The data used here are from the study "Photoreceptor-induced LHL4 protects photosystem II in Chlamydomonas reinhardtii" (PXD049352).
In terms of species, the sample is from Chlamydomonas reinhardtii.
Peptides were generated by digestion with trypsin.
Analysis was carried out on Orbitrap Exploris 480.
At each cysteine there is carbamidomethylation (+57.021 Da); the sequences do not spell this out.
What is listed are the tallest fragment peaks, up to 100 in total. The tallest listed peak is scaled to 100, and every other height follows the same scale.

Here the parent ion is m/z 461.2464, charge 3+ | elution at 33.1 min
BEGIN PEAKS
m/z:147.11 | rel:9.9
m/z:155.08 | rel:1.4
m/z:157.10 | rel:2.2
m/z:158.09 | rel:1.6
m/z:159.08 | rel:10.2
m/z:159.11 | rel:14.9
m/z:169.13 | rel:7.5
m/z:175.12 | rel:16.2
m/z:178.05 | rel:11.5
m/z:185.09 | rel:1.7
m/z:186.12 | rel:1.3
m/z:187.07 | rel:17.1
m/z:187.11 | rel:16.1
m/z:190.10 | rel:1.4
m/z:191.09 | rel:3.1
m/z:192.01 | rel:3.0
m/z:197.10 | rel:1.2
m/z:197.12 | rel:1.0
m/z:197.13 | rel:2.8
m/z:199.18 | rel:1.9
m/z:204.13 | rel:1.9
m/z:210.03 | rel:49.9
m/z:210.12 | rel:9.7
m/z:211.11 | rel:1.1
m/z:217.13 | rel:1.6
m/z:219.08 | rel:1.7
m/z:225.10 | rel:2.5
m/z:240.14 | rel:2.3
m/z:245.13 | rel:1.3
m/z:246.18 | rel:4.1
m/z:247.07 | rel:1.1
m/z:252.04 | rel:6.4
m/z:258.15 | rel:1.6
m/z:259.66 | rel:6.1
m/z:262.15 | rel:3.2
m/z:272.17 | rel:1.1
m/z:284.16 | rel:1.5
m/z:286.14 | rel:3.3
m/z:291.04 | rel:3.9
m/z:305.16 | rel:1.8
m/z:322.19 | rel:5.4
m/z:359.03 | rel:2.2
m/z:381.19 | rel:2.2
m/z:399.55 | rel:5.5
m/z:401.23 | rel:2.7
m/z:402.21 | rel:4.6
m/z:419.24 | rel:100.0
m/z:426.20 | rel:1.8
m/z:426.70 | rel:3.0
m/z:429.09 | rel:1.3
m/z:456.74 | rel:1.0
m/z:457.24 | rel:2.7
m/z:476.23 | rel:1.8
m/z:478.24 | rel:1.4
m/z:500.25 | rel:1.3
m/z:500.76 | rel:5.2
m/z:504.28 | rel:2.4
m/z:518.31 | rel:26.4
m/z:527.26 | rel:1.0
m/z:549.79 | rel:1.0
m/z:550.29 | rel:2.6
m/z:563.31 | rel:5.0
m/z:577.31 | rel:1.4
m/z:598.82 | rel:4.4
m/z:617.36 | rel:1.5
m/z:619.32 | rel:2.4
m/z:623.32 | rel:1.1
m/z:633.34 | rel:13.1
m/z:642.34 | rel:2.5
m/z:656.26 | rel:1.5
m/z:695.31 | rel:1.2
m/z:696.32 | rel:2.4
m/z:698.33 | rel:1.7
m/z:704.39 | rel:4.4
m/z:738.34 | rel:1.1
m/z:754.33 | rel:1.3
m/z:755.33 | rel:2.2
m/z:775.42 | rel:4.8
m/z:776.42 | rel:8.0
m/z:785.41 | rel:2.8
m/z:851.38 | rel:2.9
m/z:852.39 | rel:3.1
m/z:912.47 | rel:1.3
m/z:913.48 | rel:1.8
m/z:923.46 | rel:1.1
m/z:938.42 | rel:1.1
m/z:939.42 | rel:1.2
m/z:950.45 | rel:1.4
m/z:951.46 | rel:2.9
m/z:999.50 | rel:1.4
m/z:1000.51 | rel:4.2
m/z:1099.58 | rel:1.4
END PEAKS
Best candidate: VSPVSHGVCNVVK
Chance of being right: 0.90
Molecular formula: C59H100N18O18S
Monoisotopic mass: 1380.7184 Da
Precursor error: -0.7 ppm
Bond coverage: 8 of 12
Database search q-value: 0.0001
Protein: Sugar phosphate transporter domain-containing protein (CHLRE_01g045550v5, A8HN02)
Species: Chlamydomonas reinhardtii
Assigned peaks: 187.11: b2+; 159.11: a2+; 147.11: y1+; 775.42: y7+; 246.18: y2+; 619.32: y5+; 284.16: b3+; 999.50: y9+; 912.47: y8+; 500.25: y9++; 456.74: y8++; 549.79: y10++